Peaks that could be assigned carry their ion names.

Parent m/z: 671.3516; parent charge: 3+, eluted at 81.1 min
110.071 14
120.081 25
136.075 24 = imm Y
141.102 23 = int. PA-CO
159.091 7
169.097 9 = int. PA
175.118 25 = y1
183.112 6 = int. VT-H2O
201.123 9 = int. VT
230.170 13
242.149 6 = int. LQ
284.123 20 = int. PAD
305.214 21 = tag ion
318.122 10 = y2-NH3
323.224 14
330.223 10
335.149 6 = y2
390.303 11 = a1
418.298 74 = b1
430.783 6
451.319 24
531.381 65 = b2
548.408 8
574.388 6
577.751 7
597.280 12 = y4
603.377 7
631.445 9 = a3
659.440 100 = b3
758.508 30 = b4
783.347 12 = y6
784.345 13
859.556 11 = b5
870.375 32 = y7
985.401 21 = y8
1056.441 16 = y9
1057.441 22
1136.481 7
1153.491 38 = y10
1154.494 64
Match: (+304.21)-LLQVTPADSGEYVC(+57.02)R
Certainty: very strong, 99%
Elemental formula: C81[13C]7H143N21[15N]2O28S; Precursor error: -2.0 ppm; Taxon: Homo sapiens; Precursor neutral mass: 2011.033 Da; Order taken from the database: G10-E11, Y12-V13

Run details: The biological material was derived from Homo sapiens. Protease used: trypsin. The instrument in this experiment was Orbitrap Exploris 480; ions were fragmented by HCD.